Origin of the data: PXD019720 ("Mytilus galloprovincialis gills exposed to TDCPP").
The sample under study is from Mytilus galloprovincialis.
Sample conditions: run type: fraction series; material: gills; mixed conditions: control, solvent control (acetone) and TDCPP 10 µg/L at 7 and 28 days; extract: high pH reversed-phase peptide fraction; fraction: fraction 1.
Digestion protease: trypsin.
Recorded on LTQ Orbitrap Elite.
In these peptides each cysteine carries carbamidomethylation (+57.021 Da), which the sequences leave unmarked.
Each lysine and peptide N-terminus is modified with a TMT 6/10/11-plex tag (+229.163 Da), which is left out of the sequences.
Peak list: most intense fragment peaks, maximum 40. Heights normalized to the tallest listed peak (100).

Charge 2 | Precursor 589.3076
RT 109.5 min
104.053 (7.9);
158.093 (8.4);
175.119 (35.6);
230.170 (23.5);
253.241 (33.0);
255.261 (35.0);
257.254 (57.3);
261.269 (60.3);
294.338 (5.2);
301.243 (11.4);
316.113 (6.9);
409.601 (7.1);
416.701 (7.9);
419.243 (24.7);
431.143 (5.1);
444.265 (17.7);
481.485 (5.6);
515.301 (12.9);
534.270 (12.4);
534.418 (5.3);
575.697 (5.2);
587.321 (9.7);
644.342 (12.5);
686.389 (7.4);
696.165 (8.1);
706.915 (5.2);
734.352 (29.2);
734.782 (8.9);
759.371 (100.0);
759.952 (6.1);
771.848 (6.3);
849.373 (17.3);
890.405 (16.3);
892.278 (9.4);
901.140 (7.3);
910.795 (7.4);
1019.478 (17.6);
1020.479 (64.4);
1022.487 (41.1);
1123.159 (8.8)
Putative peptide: VDAEDMLR
ID confidence: 99%
Modifications: only the fixed ones
Formula: C46[13C]4H85N12[15N]O17S
Calculated mass: 1176.6012 Da
Precursor error: -0.4 ppm
Backbone bonds with an ion: 7 of 7
Organism: Mytilus galloprovincialis
Neutral mass: 1176.601 Da
Stretches of unproven order: none
Interpreted peaks:
104.053	Imm-M
158.093	y1-NH3
175.119	y1
230.170	intact tag
301.243	a1
316.113	internal DAE
419.243	y3
431.143	internal DAED
444.265	b2
515.301	b3
534.270	y4
644.342	b4
734.352	y6
759.371	b5
849.373	y7
890.405	b6